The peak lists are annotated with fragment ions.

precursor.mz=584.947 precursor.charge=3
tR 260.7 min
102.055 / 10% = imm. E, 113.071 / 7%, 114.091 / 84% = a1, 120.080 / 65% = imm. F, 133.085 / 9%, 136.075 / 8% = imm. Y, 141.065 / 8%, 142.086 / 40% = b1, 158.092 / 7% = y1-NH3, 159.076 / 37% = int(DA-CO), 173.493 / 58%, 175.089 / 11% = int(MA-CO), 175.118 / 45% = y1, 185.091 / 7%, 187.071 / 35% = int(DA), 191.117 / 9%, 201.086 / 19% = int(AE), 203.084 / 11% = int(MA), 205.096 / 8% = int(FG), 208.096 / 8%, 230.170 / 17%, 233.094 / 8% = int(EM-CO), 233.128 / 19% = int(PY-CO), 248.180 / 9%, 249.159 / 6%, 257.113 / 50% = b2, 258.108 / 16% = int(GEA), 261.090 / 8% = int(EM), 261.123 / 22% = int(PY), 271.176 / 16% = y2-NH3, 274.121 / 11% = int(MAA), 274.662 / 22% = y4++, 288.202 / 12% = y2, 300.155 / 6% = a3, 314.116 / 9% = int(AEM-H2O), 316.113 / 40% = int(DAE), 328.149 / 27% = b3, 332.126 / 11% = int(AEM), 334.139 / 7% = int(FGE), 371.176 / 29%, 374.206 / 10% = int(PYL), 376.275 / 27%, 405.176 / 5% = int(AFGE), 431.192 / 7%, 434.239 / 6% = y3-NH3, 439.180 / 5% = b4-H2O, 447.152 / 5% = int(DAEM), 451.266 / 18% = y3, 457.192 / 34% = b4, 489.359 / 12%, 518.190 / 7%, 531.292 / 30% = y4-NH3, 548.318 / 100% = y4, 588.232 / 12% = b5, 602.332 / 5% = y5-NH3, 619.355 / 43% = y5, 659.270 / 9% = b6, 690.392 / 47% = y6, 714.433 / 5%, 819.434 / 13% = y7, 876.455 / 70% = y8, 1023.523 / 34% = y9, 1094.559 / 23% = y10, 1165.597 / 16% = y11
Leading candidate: (ac)-VDAEMAAFGEAAPYLR 99%
Modified residues: acetylation on the N-terminus | Calculated monoisotopic mass: 1751.8189 Da | Explained intensity: 84% | Backbone bonds with an ion: 15 of 15 | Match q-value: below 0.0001 | Observed mass: 1751.819 Da | Residues whose order the peaks leave open: none

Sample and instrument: This sample is of Sus scrofa domesticus origin. Sample details: strain: Large White; material: myocardial tissue. Digestion: trypsin. Spectra were recorded on Orbitrap Fusion using HCD fragmentation.